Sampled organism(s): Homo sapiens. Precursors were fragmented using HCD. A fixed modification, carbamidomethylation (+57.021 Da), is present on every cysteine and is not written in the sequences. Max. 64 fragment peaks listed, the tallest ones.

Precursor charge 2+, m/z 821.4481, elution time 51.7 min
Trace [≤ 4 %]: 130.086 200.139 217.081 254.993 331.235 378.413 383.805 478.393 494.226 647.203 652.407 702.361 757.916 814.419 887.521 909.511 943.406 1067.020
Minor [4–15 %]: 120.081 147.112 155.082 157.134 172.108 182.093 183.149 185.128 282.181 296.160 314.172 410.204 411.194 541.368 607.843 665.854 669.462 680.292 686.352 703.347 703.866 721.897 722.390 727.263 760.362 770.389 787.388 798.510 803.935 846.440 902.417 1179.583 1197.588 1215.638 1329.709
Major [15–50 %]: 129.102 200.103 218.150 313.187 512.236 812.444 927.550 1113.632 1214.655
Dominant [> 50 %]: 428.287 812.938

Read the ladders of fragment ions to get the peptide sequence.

Given a precursor m/z of 821.4481 and a charge of 2+, the neutral mass equals 1640.882 Da.

y ladder (C-terminus first), start = water + proton (19.018):
y1 147.112: +128.094 = K
y2 218.150: +71.038 = A
y3 331.235: +113.085 = L/I
y4 428.287: +97.052 = P
y5 541.368: +113.081 = L/I
y6 669.462: +128.094 = K
y7 798.510: +129.048 = E
y8 927.550: +129.040 = E
y9 1113.632: +186.082 = W
y11 1329.709: +216.077 = a gap that could be D + T, or E + S
Intact peptide (MH+) less the final y ion: 312.18 = a gap, left open

We read the b series from the N-terminus, starting from a proton (1.007):
b2 200.103: +199.096 = a gap that could be A + Q
b3 313.187: +113.084 = L/I

From these steps alone: (199.096 Da)L(216.077 Da)WEEKLPLAK. L is written for L/I.

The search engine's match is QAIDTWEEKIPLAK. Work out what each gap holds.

QA weighs 199.096, for the gap of 199.096.
DT weighs 216.075, for the gap of 216.077.
The whole peptide comes to 1640.877 Da, against 1640.882 measured.

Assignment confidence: 99%
Peak annotations:
428.287,y4
812.938,precursor-NH3++
218.150,y2
812.444,precursor-H2O++
200.103,b2
1113.632,y9
927.550,y8
512.236,b5-NH3
313.187,b3
129.102,y1-H2O
1197.588,b10-NH3
410.204,b4-H2O
147.112,y1
1329.709,y11
185.128,internal-AI
182.093,b2-H2O
296.160,b3-NH3
721.897,y12++
541.368,y5
798.510,y7
282.181,internal-PLA
703.866,b12-H2O++
172.108,a2
669.462,y6
607.843,y10++
157.134,internal-AI-CO
200.139,y2-H2O
331.235,y3
130.086,y1-NH3
217.081,internal-DT